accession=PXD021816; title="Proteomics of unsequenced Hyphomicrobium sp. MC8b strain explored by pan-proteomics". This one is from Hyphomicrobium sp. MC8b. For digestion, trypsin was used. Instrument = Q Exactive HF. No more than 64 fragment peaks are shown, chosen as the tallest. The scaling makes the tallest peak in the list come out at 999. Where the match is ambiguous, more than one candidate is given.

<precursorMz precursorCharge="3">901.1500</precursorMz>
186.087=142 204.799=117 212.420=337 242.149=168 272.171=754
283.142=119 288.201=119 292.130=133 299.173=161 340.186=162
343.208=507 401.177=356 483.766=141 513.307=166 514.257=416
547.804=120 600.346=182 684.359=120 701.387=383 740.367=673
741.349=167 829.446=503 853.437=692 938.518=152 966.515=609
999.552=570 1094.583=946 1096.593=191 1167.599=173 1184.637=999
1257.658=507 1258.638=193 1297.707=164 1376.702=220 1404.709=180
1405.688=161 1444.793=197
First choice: REDIPELIQYFIGQVAQTSGLAPR
Confidence: firm
Other contenders: -
PTMs: none; Formula: C121H193N33O37; Calculated mass: 2700.4235 Da; Error: +1.7 ppm; Backbone bonds with an ion: 16 of 23; Protein: Two-component system, NtrC family, nitrogen regulation response regulator NtrX (SAMN04488557_4015, A0A1I7NWG6); Position in protein: 314-337; Neutral mass: 2700.428 Da; Residues whose order the peaks leave open: R1-D3, P5-E6, G13-Q14, V15-A16, G20-L21, P23-R24
Peak identities: 272.17: y2 +PR; 343.21: y3 +A; 513.31: y5 +GL; 600.35: y6 +S; 701.39: y7 +T; 829.45: y8 +Q; 999.55: y10 +VA; 1184.64: y12 +GQ; 1297.71: y13 +I; 1444.79: y14 +F; 401.18: b3 +RED; 514.26: b4 +I; 740.37: b6 +PE; 853.44: b7 +L; 966.52: b8 +I; 483.77: b8^2; 1094.58: b9 +Q; 547.80: b9^2; 1257.66: b10 +Y; 1404.71: b11 +F; 684.36: y7-NH3; 1167.60: y12-NH3; 186.09: int GQ; 242.15: int IQ; 292.13: int QY; 340.19: int IPE